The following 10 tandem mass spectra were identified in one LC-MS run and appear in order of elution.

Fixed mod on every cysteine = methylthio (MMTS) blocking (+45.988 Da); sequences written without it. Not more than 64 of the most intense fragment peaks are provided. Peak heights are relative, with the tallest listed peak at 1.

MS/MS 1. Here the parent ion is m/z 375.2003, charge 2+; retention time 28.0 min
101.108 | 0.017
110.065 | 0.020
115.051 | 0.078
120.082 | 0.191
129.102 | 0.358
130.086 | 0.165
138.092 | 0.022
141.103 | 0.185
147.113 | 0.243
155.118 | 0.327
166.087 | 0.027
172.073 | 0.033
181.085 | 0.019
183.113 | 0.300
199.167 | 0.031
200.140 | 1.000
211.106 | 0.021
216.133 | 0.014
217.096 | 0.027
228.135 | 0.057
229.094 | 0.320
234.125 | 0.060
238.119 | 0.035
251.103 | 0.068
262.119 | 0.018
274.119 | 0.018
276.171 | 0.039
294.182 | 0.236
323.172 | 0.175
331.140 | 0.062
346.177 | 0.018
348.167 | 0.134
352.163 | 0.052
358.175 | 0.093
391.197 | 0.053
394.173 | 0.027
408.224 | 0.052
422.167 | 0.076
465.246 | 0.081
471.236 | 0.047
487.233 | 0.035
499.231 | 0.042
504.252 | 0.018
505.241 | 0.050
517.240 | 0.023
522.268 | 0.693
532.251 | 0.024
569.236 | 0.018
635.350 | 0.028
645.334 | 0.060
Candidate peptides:
- NIGGNFK - very strong
PTMs: none
Stretches of unproven order: none
Interpreted peaks: immonium K (101.108); internal GG (115.051); immonium F (120.082); y1-H2O (129.102); y1-NH3 (130.086); y1 (147.113); internal GN (172.073); a2 (200.140); b2-NH3 (211.106); b2 (228.135); internal GGN (229.094); internal NF-CO (234.125); internal NF (262.119); y2-H2O (276.171); y2 (294.182); y3-NH3 (391.197); y3 (408.224); y4 (465.246); y5-NH3 (505.241); y5 (522.268); y6 (635.350)

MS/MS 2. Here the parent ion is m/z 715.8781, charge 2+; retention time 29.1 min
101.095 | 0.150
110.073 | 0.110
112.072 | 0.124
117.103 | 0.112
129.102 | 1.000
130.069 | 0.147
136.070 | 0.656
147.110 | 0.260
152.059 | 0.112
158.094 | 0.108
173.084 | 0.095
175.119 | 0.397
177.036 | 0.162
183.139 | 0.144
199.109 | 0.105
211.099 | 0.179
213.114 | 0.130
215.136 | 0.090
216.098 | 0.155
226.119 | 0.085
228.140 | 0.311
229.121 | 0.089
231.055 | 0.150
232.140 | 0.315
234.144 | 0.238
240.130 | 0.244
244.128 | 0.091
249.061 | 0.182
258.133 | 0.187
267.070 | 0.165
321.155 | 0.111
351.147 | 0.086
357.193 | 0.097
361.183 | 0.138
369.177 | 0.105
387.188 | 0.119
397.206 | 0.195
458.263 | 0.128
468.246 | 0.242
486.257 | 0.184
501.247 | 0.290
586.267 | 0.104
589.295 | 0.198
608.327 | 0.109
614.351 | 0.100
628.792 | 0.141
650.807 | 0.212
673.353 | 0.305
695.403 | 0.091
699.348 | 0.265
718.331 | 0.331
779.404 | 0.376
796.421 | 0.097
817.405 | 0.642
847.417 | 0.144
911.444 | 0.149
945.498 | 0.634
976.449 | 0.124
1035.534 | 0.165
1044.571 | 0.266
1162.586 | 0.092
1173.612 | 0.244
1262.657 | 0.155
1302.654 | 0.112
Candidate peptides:
- KEEVKVEVEEGR - very strong
PTMs: none
Stretches of unproven order: V8-E9
Interpreted peaks: y1-NH3 (158.094); y1 (175.119); y2 (232.140); y3 (361.183); b3-H2O (369.177); b3 (387.188); a4 (458.263); b4-H2O (468.246); b4 (486.257); y5 (589.295); b5 (614.351); b6-H2O (695.403); y6 (718.331); y7 (817.405); y8 (945.498); y9 (1044.571); y10 (1173.612); y11 (1302.654)

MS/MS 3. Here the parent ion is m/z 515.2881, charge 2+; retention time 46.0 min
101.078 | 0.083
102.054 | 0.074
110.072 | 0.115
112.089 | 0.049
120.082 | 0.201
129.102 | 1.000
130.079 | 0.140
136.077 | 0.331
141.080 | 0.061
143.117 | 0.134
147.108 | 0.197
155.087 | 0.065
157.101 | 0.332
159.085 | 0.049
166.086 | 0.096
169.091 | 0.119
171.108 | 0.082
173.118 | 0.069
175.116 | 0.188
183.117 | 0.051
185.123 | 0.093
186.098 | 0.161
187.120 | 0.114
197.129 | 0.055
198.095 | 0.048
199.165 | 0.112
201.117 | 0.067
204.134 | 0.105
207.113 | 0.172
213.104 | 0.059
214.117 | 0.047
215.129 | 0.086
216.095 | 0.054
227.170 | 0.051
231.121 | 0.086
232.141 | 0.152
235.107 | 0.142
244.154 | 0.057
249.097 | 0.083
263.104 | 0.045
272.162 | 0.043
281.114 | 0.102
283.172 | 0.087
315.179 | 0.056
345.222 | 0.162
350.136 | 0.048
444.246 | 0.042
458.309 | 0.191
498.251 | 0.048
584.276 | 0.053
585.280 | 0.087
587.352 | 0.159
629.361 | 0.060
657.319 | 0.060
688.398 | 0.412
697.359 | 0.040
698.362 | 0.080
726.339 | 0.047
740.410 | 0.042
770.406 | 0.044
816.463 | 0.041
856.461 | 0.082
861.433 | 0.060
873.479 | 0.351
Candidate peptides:
- GVGQTEILGR - very strong
PTMs: none
Stretches of unproven order: G1-V2
Interpreted peaks: immonium E (102.054); a2 (129.102); y1 (175.116); b3 (214.117); y2 (232.141); y3 (345.222); y4 (458.309); y5 (587.352); y6 (688.398); y7 (816.463); y8-NH3 (856.461); y8 (873.479)

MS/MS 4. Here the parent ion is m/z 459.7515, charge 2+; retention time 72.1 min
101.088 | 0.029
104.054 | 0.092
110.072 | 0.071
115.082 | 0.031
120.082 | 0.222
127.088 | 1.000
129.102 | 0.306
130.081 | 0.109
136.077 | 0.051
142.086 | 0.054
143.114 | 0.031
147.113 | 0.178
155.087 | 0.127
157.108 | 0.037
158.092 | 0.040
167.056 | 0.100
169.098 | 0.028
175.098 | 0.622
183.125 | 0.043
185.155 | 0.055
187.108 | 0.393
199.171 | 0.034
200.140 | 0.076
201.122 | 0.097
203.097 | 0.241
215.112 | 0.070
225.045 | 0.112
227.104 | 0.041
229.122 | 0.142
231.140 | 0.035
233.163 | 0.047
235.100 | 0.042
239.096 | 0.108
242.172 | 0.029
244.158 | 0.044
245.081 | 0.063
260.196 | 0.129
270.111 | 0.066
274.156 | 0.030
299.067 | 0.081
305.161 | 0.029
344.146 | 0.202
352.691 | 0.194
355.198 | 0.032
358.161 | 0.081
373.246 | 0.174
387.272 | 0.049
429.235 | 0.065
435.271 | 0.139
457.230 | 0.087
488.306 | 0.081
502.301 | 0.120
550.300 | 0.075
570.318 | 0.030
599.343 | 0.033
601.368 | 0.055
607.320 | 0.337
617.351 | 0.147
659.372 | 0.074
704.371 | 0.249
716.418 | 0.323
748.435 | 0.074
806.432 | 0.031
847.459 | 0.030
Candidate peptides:
- AMVEDLLK - strong
PTMs: none
From protein: Rhamnose biosynthetic enzyme 1 (KY290_004722, A0ABQ7WCK6)
Species: Solanum tuberosum
Stretches of unproven order: D5-L6
Interpreted peaks: immonium M (104.054); y1-H2O (129.102); y1 (147.113); y2 (260.196); a3 (274.156); y4 (488.306); y5-H2O (599.343); y5 (617.351); y6 (716.418); y7 (847.459)

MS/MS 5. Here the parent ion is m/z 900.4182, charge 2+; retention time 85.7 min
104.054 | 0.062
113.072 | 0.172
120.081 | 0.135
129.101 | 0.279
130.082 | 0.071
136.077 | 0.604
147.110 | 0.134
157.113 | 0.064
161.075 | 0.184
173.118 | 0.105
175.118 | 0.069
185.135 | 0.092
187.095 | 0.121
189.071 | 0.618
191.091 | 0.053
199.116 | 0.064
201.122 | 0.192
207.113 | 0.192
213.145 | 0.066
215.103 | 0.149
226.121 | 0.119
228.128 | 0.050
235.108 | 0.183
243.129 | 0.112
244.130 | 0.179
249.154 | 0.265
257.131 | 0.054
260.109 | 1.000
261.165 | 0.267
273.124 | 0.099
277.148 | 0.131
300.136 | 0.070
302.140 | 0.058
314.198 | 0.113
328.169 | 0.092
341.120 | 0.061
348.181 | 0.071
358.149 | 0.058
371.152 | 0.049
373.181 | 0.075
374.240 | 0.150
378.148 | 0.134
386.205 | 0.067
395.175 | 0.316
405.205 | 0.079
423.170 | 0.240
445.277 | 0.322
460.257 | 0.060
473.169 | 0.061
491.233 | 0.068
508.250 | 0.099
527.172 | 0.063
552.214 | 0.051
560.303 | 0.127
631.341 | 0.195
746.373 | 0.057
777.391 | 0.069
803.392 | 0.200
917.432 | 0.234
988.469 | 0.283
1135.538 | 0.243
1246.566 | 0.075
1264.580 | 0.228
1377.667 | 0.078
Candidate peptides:
- GMAYIEFANGDADALNK - very strong
PTMs: none
Stretches of unproven order: G1-M2, L15-N16
Interpreted peaks: immonium M (104.054); immonium F (120.081); y1-H2O (129.101); immonium Y (136.077); y1 (147.110); a2 (161.075); b2 (189.071); internal AY-CO (207.113); internal AY (235.108); y2-NH3 (244.130); b3 (260.109); y3 (374.240); a4 (395.175); b4 (423.170); y4 (445.277); y5 (560.303); y6 (631.341); y7 (746.373); y8 (803.392); y9 (917.432); y10 (988.469); y11 (1135.538); y12-H2O (1246.566); y12 (1264.580); y13 (1377.667)

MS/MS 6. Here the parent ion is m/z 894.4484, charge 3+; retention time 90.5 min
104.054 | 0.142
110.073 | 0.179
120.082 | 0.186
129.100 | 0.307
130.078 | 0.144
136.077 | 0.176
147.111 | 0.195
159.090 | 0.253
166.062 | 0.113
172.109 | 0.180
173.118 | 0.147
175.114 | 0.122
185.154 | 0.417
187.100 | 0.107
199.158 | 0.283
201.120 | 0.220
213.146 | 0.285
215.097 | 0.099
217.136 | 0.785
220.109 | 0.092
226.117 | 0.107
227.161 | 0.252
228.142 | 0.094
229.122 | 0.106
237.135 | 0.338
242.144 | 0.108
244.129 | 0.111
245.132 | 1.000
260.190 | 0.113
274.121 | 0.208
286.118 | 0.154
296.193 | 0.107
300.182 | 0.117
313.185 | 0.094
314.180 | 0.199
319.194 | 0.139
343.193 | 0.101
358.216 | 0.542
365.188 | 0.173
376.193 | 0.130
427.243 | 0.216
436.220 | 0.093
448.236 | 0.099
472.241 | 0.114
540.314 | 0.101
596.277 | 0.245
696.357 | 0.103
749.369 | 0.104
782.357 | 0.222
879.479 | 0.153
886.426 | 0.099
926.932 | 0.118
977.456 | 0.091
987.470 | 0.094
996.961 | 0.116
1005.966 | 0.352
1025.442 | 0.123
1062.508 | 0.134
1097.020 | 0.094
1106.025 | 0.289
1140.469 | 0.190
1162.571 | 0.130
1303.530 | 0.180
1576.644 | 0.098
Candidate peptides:
- MLLLSLGTGTTSEFDKTHTAEETAK - very strong
PTMs: none
Stretches of unproven order: M1-L2, G9-K16, T19-E21, T23-A24
Interpreted peaks: immonium M (104.054); immonium H (110.073); immonium F (120.082); y1 (147.111); a2 (217.136); internal DK (244.129); b2 (245.132); y3 (319.194); b3 (358.216); y4 (448.236); y7 (749.369); y8 (886.426); y17 2+ (926.932); y18 2+ (977.456); y9 (987.470); y19-H2O 2+ (996.961); y19 2+ (1005.966); y20 2+ (1062.508); y21-H2O 2+ (1097.020); y21 2+ (1106.025); y22 2+ (1162.571)
Likely also present: LVSWYDNEWGYSNR (2+, m/z 894.90): y3 (376.193); y5 (596.277); y6 (782.357); y8 (1025.442); y9 (1140.469); y10 (1303.530); y12 (1576.644)

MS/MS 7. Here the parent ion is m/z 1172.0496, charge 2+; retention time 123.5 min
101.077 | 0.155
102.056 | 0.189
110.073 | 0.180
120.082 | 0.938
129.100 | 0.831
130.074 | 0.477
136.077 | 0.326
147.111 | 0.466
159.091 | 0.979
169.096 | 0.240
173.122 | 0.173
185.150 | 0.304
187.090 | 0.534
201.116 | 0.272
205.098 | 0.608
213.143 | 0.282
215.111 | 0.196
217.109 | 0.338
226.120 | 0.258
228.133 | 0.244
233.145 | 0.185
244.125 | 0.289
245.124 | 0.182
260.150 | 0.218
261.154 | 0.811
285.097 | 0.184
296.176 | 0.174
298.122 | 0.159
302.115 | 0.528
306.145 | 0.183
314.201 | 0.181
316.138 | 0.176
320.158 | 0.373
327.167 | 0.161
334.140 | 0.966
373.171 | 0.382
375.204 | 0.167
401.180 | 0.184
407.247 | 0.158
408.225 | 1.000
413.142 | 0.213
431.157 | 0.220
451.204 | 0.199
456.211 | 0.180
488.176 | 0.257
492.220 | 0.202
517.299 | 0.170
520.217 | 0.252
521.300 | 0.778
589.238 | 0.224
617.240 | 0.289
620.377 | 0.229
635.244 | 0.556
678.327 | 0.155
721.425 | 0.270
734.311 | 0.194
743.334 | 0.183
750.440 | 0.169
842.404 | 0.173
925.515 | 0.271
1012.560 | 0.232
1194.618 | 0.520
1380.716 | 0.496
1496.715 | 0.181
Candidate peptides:
- FGEWDVNDPASAEGFTVIFNK - very strong
PTMs: none
Stretches of unproven order: F1-G2, N7-D8, P9-E13, G14-F15
Interpreted peaks: immonium E (102.056); immonium F (120.082); y1 (147.111); immonium W (159.091); internal PA (169.096); b2-H2O (187.090); b2 (205.098); y2-NH3 (244.125); y2 (261.154); internal WD (302.115); a3 (306.145); internal PASA (327.167); b3 (334.140); internal IFN (375.204); internal WDV (401.180); y3 (408.225); internal EWD-H2O (413.142); internal EWD (431.157); internal PASAE (456.211); internal GEWD (488.176); a4 (492.220); b4 (520.217); y4 (521.300); b5-H2O (617.240); y5 (620.377); b5 (635.244); y6 (721.425); b6 (734.311); y8 (925.515); y11-H2O (1194.618); y13 (1380.716)

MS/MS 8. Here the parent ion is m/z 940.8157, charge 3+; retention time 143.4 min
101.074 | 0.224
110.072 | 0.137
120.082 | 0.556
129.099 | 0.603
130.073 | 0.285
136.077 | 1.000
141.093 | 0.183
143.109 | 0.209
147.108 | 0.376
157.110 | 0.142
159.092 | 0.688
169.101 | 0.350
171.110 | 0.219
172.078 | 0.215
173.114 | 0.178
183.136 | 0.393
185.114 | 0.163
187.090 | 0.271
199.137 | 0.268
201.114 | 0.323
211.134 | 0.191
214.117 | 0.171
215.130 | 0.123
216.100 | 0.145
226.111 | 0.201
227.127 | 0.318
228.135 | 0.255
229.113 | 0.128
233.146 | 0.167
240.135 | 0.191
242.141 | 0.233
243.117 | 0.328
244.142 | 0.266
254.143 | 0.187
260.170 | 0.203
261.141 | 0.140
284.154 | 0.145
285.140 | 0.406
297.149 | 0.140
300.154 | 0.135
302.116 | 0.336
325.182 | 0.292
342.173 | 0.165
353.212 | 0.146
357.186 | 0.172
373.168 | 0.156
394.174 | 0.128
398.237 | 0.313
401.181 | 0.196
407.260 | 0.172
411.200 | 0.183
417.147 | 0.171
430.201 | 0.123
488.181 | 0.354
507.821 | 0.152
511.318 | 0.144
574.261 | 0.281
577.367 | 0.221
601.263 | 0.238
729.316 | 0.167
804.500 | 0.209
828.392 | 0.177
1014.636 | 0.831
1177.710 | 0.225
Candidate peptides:
- ADWDLQVNQPAAGNYYPINLGLFLK - strong
PTMs: none
From protein: Alpha-mannosidase (KY290_030217, A0ABQ7UR18)
Species: Solanum tuberosum
Stretches of unproven order: A1-D4, N8-Y15, P17-I18, N19-L20, G21-L22, F23-K25
Interpreted peaks: immonium F (120.082); immonium Y (136.077); immonium W (159.092); internal PAA (240.135); y3 (407.260); internal NQPA (411.200); b4 (488.181); y9 2+ (507.821); internal PAAGNY (574.261); y5 (577.367); b5 (601.263); b6 (729.316); y7 (804.500); b7 (828.392); y9 (1014.636); y10 (1177.710)

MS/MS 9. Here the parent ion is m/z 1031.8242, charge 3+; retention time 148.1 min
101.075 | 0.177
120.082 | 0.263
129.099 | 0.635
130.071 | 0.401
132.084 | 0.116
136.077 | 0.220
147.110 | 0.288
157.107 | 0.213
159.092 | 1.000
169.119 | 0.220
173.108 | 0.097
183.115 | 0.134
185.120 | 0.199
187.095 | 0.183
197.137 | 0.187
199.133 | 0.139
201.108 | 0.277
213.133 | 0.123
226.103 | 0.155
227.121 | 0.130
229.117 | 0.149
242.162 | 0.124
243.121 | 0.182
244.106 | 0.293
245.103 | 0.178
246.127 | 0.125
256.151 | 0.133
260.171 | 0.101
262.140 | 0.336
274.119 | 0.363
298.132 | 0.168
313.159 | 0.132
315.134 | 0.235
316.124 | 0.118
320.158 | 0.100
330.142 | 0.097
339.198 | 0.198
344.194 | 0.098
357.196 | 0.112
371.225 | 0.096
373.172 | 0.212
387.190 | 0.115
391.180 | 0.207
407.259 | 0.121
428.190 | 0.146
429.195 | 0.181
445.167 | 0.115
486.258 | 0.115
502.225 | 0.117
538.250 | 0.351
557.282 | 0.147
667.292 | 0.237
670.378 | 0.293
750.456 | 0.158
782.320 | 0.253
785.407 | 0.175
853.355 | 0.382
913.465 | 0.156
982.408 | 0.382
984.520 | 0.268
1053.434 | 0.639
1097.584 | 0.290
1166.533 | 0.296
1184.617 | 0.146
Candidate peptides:
- KIEDAIDQAISWLDSNQLAEADEFEDK - very strong
PTMs: none
From protein: Heat shock cognate 70 kDa protein (KY290_008342, A0ABQ7W839)
Species: Solanum tuberosum
Stretches of unproven order: K1-E3, A5-I6, A9-I10, W12-Q17, D26-K27
Interpreted peaks: immonium F (120.082); immonium W (159.092); internal ID (229.117); y2 (262.140); internal SW (274.119); internal SNQ (330.142); b3 (371.225); y3-H2O (373.172); y3 (391.180); internal IEDA (429.195); internal DSNQ (445.167); b4 (486.258); y4 (538.250); y5 (667.292); b6 (670.378); y6 (782.320); b7 (785.407); y7 (853.355); b8 (913.465); y8 (982.408); y9 (1053.434); b10 (1097.584); y10 (1166.533); b11 (1184.617)

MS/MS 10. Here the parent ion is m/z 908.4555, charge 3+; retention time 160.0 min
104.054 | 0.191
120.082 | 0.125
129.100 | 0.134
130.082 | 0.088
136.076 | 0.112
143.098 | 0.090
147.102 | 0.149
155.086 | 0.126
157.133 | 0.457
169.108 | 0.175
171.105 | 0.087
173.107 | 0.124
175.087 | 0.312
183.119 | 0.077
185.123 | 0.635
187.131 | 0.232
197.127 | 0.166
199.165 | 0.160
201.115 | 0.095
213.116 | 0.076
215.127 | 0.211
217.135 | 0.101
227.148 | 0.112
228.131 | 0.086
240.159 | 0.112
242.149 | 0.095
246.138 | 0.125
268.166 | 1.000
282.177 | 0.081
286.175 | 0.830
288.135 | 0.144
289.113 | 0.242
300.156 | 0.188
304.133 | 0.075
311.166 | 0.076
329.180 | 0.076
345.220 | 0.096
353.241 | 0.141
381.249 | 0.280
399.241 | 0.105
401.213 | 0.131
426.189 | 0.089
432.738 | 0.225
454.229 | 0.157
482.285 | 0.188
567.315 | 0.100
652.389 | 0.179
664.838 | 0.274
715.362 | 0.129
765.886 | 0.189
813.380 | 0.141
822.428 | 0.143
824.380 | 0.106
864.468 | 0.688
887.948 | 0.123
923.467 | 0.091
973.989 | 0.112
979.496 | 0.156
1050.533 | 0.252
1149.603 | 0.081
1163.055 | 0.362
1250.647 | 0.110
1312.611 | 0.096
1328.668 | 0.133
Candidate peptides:
- AITLPGIGEIMDMMTVADPDAVHAVR - strong
PTMs: none
From protein: Peptidase M1 alanyl aminopeptidase C-terminal domain-containing protein (KY290_026966, A0ABQ7UZZ9)
Species: Solanum tuberosum
Stretches of unproven order: A1-T3, P5-M14, P19-D20, A21-V22, H23-R26
Interpreted peaks: immonium M (104.054); a2 (157.133); b3-H2O (268.166); b3 (286.175); internal IGE (300.156); b4-H2O (381.249); y8 2+ (432.738); internal PGIGE (454.229); y4 (482.285); internal PGIGEI (567.315); y6 (652.389); y8 (864.468); y9 (979.496); y10 (1050.533); y11 (1149.603); y22 2+ (1163.055); y12 (1250.647)

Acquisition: Sample origin: Solanum tuberosum. Sample conditions: material: tuber tissue. Proteins were cut into peptides with trypsin. Mass spectrometer: Q Exactive.